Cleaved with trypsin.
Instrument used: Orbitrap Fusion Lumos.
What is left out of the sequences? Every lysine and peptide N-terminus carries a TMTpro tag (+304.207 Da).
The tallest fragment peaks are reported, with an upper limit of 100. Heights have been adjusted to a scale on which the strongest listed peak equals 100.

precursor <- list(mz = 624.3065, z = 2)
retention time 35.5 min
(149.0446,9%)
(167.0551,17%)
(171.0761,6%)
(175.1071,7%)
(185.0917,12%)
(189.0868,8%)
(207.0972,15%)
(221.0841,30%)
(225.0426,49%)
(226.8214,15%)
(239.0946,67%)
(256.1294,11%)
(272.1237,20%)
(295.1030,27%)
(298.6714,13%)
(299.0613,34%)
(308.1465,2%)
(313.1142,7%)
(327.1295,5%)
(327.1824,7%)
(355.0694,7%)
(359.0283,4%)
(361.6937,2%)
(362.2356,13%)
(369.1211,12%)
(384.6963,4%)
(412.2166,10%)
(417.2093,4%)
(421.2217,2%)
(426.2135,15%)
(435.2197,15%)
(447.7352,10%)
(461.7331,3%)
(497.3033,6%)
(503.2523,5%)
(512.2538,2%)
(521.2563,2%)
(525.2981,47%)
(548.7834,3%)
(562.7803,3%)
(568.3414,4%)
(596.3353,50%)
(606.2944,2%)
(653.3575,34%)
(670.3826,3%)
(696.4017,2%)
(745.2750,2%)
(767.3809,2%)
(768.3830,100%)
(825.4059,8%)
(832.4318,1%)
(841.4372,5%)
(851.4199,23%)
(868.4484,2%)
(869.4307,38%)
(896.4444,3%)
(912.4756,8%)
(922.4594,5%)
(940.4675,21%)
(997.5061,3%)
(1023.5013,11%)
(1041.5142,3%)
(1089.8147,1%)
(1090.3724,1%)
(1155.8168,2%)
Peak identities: 207.0972 y2 +TS, 308.1465 y3 +T, 362.2356 b1 +G, 525.2981 b2 +Y, 596.3353 b3 +A, 653.3575 b4 +G, 768.3830 b5 +D, 869.4307 b6 +T, 940.4675 b7 +A, 1041.5142 b8 +T, 189.0868 y2-H2O, 851.4199 b6-H2O, 922.4594 b7-H2O, 1023.5013 b8-H2O, 497.3033 a2, 568.3414 a3, 841.4372 a6, 912.4756 a7
Putative peptide: GYAGDTATTS - 99%
Modified residues: only the fixed ones | Molecular formula: C46[13C]7H83N11[15N]2O21 | Calculated monoisotopic mass: 1246.6002 Da | Order not shown by the fragments: T9-S10